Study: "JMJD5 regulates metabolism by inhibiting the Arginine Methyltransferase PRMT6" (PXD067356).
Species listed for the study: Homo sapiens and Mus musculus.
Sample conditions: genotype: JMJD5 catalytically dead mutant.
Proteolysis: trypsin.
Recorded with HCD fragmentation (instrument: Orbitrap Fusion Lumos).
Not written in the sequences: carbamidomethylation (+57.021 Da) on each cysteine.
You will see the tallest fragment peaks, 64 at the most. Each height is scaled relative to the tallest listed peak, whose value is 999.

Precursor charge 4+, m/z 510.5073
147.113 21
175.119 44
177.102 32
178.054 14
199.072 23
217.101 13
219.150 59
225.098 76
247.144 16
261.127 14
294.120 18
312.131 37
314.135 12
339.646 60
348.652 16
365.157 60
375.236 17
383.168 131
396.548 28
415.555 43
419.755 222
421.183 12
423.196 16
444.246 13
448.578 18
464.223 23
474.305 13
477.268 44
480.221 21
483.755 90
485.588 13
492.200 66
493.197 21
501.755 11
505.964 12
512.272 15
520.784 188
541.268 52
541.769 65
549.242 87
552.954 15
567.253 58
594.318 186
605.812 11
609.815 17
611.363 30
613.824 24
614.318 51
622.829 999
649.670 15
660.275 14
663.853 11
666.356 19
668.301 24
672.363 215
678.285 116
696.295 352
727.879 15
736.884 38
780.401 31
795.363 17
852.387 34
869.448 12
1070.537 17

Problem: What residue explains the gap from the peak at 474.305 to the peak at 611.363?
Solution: Here the gap is 137.058, a match for histidine (H) with its residue mass of 137.059.

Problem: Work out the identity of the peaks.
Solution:
622.829  y11(2+)
696.295  b7
419.755  y7(2+)
672.363  y12(2+)
520.784  y9(2+)
594.318  y10(2+)
383.168  b4
678.285  b7-18
549.242  b6-18
225.098  b2
365.157  b4-18
339.646  b7-18(2+)
567.253  b6
614.318  y11-17(2+)
477.268  y8(2+)
175.119  y1
415.555  y11(3+)
736.884  y13(2+)
312.131  b3
852.387  b9
780.401  y14(2+)
611.363  y5
396.548  y10(3+)
613.824  y11-18(2+)
668.301  a7
480.221  b5
448.578  y12(3+)
294.120  b3-18
375.236  y3
795.363  b8
348.652  b7(2+)
727.879  y13-18(2+)
552.954  y15(3+)
512.272  y9-17(2+)
474.305  y4
314.135  internal PSE
663.853  y12-17(2+)

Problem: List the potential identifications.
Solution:
1. SHSAPSEVGFSDARHVTVR (firm, 99%)

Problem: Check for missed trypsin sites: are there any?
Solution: 1 found, after R14.

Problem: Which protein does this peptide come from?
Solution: Leucine zipper protein 1 (LUZP1, Q86V48, Homo sapiens), residues 903 to 921.

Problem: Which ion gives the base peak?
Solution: Ion: y11(2+). m/z: 622.829. Corresponds to the last 11 residues (GFSDARHVTVR), charge 2+.

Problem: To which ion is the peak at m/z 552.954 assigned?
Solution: It is y15(3+) at m/z 552.954: the last 15 residues (PSEVGFSDARHVTVR), charge 3+.